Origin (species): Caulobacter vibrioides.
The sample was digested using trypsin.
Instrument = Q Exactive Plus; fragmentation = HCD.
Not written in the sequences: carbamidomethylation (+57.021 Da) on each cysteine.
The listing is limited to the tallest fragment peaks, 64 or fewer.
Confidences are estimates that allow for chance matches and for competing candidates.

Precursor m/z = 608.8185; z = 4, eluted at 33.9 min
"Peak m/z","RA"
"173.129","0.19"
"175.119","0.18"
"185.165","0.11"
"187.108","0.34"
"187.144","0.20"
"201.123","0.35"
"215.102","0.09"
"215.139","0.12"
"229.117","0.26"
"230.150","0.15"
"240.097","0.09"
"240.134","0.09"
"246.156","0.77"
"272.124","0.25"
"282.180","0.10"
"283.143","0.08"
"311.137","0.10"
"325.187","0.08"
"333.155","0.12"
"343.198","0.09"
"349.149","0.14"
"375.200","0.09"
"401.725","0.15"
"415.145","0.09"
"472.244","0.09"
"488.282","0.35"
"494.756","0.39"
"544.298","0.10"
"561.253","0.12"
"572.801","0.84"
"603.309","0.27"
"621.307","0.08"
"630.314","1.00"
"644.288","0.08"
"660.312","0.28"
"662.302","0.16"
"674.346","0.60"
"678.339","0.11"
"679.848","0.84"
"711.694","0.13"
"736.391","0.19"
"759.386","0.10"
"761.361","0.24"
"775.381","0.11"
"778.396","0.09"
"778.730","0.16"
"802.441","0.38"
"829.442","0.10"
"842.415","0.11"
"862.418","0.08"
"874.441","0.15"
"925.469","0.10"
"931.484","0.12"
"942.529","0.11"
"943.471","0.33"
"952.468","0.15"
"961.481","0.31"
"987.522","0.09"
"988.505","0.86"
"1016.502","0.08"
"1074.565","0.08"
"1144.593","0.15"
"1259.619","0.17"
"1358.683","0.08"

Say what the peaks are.
175.119 -> y_1 +R; 246.156 -> y_2 +A; 375.200 -> y_3 +E; 488.282 -> y_4 +I; 603.309 -> y_5 +D; 674.346 -> y_6 +A; 802.441 -> y_7 +K; 401.725 -> y_7²⁺; 931.484 -> y_8 +E; 988.505 -> y_9 +G; 494.756 -> y_9²⁺; 1144.593 -> y_11 +GV; 572.801 -> y_11²⁺; 1259.619 -> y_12 +D; 630.314 -> y_12²⁺; 1358.683 -> y_13 +V; 679.848 -> y_13²⁺; 736.391 -> y_14²⁺ +I; 952.468 -> y_18²⁺; 711.694 -> y_20³⁺ +TK; 778.396 -> y_22³⁺ +SI; 187.108 -> b_2 +VS; 759.386 -> b_7; 961.481 -> b_9 +TT; 1074.565 -> b_10 +I; 621.307 -> y_12-H2O²⁺; 282.180 -> b_3-H2O; 943.471 -> b_9-H2O; 472.244 -> b_9-H2O²⁺; 173.129 -> SI-CO internal; 187.144 -> IT-CO internal; 201.123 -> SI internal; 215.102 -> VD internal; 215.139 -> IT internal; 230.150 -> TK internal; 272.124 -> VDG internal; 778.730 -> y_22³⁺+i

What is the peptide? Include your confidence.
{"VSITKDDTTIVDGVGEKADIEAR": 0.99}
Likely interfering peptide: EVIITPEQMR (2+), giving 229.117 -> b_2; 660.312 -> y_5; 761.361 -> y_6; 874.441 -> y_7; 987.522 -> y_8